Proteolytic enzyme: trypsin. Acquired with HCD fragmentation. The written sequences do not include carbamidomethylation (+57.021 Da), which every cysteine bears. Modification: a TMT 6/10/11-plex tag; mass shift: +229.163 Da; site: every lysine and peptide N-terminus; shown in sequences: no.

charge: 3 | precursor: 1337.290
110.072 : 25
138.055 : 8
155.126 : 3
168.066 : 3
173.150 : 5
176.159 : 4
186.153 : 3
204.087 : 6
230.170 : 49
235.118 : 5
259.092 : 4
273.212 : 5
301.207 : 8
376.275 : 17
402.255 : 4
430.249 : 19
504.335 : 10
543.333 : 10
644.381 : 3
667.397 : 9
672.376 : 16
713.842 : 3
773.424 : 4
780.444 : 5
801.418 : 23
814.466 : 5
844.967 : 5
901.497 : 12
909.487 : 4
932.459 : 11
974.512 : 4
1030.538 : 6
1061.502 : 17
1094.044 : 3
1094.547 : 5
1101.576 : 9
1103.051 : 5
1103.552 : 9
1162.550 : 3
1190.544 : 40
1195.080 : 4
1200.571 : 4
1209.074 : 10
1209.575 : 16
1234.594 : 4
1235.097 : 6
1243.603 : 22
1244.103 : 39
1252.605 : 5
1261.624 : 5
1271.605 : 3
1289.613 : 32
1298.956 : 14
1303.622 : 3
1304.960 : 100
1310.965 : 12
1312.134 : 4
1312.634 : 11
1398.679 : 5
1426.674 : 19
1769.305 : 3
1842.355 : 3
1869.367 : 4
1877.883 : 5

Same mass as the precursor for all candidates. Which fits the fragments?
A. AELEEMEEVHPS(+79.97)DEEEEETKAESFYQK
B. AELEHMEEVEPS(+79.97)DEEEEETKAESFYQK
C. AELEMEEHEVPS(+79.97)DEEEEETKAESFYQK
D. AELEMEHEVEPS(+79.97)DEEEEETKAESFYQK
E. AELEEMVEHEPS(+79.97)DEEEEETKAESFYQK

AELEEMEEVHPS(+79.97)DEEEEETKAESFYQK, candidate A.

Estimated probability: 98%
Ions assigned:
ion	m/z
intact tag	230.170
b(8)	1190.544
y(17)-H3PO4^2 13C	1244.103
b(9)	1289.613
H immonium	110.072
b(5)	801.418
y(17)-H3PO4^2	1243.603
b(2)	430.249
b(10)	1426.674
b(7)	1061.502
y(1)	376.275
b(4)	672.376
y(5)	901.497
y(18)-H3PO4^2 13C	1312.634
b(6)	932.459
b(3)	543.333
y(2)	504.335
y(7)	1101.576
y(3)	667.397
y(14)^2 13C	1103.552
b(1)	301.207
y(6)	1030.538
y(14)^2	1103.051
y(9)^2	780.444
a(10)	1398.679
y(14)-NH3^2	1094.547
y(10)^2	844.967
a(1)	273.212
y(4)	814.466
int. HP	235.118
a(9)	1261.624
a(2)	402.255
y(11)^2	909.487
y(16)-H3PO4^2	1195.080
y(18)-H3PO4^2	1312.134
int. EE	259.092
a(5)	773.424
y(14)-H2O^2	1094.044
a(4)	644.381
a(8)	1162.550
b(10)^2	713.842
b(9)-H2O	1271.605